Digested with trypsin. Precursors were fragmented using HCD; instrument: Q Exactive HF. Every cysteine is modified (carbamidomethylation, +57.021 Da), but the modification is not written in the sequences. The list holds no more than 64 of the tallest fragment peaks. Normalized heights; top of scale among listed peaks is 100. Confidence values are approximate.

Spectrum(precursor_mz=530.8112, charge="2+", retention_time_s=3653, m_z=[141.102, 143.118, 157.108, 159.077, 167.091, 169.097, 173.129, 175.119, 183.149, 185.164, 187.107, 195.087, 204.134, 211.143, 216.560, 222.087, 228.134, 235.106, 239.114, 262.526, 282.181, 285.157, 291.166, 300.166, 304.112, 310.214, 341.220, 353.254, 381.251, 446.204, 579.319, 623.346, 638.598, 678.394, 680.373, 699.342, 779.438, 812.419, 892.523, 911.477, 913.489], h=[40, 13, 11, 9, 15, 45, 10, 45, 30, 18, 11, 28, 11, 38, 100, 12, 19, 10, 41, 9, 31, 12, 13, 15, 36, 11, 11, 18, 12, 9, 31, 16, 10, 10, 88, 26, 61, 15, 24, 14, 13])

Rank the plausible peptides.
{"APLVGFSLTR": 0.99}

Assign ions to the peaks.
y1+: 175.119
y5+: 623.346
y6+: 680.373
y7+: 779.438
y8+: 892.523
b2+: 169.097
b3+: 282.181
b4+: 381.251
y1-H2O+: 157.108
a2+: 141.102
a4+: 353.254
internal PLV: 310.214

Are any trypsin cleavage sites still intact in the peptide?
None were missed.

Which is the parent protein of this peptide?
Protein GPR108 (GPR108, Q148L1), residues 78 to 87.